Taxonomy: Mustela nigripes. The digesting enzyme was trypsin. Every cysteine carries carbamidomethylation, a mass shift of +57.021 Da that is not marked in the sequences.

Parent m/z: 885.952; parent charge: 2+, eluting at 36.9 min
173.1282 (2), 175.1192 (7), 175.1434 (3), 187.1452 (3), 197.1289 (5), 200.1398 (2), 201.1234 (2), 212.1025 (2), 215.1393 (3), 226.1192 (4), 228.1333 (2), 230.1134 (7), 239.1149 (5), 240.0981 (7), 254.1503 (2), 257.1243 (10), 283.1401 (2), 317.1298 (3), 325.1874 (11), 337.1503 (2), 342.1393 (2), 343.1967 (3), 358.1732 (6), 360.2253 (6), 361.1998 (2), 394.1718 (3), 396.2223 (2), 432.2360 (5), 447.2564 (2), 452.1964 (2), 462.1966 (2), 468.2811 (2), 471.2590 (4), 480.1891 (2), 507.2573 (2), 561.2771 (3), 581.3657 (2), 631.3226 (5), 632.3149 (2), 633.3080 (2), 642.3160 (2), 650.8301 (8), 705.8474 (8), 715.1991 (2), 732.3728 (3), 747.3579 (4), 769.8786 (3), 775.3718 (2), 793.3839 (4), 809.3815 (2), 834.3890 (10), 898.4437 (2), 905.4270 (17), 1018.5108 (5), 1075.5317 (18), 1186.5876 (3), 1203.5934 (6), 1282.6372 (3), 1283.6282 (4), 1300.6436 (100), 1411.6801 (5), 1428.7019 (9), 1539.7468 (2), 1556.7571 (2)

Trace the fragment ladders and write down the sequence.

The neutral mass calculated from the precursor m/z 885.952 and charge 2+ is 1769.889 Da.

y ions read from the C-terminal end; the starting point is water plus a proton (19.018):
y1 175.1192: +156.1014 = R
y2 361.1998: +186.0806 = W
y3 432.2360: +71.0362 = A
y4 561.2771: +129.0411 = E
y5 747.3579: +186.0808 = W
y6 834.3890: +87.0311 = S
y7 905.4270: +71.0380 = A
y8 1018.5108: +113.0838 = L/I
y9 1075.5317: +57.0209 = G
y10 1203.5934: +128.0617 = Q
y11 1300.6436: +97.0502 = P
y12 1428.7019: +128.0583 = Q
y13 1556.7571: +128.0552 = Q
Beyond the last y ion, up to the whole peptide (MH+): 214.14 = tentatively L/I + T, order unknown

We read the b series from the N-terminus, starting from a proton (1.007):
b2 215.1393: +214.1320 = tentatively L/I + T, order unknown
b3 343.1967: +128.0574 = Q
b4 471.2590: +128.0623 = Q

These steps get as far as [214.1320]QQPQGLASWEAWR, leaving the gaps open. L = Leu or Ile.

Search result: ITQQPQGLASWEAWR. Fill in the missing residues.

- IT: calculated 214.132, observed 214.1320
Peptide mass: 1769.885 Da (calculated).

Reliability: confident
Identified fragments:
175.12	y(1)
187.15	a(2)
197.13	b(2)-H2O
212.10	int. TQ-H2O
215.14	b(2)
226.12	int. QP
230.11	int. TQ
257.12	int. QQ
283.14	int. PQG
325.19	b(3)-H2O
343.20	b(3)
358.17	int. TQQ
361.20	y(2)
396.22	int. PQGL
432.24	y(3)
471.26	b(4)
561.28	y(4)
642.32	y(11)-NH3^2+
650.83	y(11)^2+
705.85	y(12)-H2O^2+
747.36	y(5)
769.88	y(13)-H2O^2+
834.39	y(6)
905.43	y(7)
1018.51	y(8)
1075.53	y(9)
1203.59	y(10)
1282.64	y(11)-H2O
1283.63	y(11)-NH3
1300.64	y(11)
1411.68	y(12)-NH3
1428.70	y(12)
1539.75	y(13)-NH3
1556.76	y(13)